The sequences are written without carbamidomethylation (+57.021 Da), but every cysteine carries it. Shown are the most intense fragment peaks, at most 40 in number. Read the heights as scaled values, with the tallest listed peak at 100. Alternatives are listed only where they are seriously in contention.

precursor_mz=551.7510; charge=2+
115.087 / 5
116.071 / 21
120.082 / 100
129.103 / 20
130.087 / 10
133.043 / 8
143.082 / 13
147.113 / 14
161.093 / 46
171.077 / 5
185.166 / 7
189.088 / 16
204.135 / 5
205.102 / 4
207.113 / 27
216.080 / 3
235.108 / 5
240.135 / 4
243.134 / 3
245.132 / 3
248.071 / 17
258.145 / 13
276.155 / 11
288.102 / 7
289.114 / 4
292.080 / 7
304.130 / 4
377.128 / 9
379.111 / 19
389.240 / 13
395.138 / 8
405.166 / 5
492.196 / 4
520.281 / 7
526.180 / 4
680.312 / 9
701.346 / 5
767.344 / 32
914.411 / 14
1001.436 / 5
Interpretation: TSFSCMLEK [firm, 99%]
Mods: only the fixed ones
Elemental formula: C46H75N11O16S2
Calculated mass: 1101.4835 Da
Matched intensity: 84%
Backbone bonds with an ion: 8 of 8
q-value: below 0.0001
From protein: Isochorismatase family protein (FUT82_04275, A0A0B7GSU1)
Protein positions: 79-87
Stretches of unproven order: none
Ions assigned: [(120.082, "imm(F)"), (129.103, "y1-H2O"), (130.087, "y1-NH3"), (133.043, "imm(C(cam))"), (147.113, "y1"), (161.093, "a2"), (171.077, "b2-H2O"), (189.088, "b2"), (207.113, "internal-SF-CO"), (235.108, "internal-SF"), (243.134, "internal-LE"), (245.132, "internal-ML"), (248.071, "internal-SC"), (258.145, "y2-H2O"), (276.155, "y2"), (292.080, "internal-CM"), (377.128, "internal-FSC-H2O"), (379.111, "internal-SCM"), (389.240, "y3"), (395.138, "internal-FSC"), (405.166, "internal-CML"), (492.196, "internal-SCML"), (520.281, "y4"), (526.180, "internal-FSCM"), (680.312, "y5"), (767.344, "y6"), (914.411, "y7"), (1001.436, "y8")]

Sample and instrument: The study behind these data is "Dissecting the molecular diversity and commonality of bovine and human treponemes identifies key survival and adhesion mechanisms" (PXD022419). Experimental condition: material: cell pellet. For digestion, trypsin was used. The instrument was Q Exactive.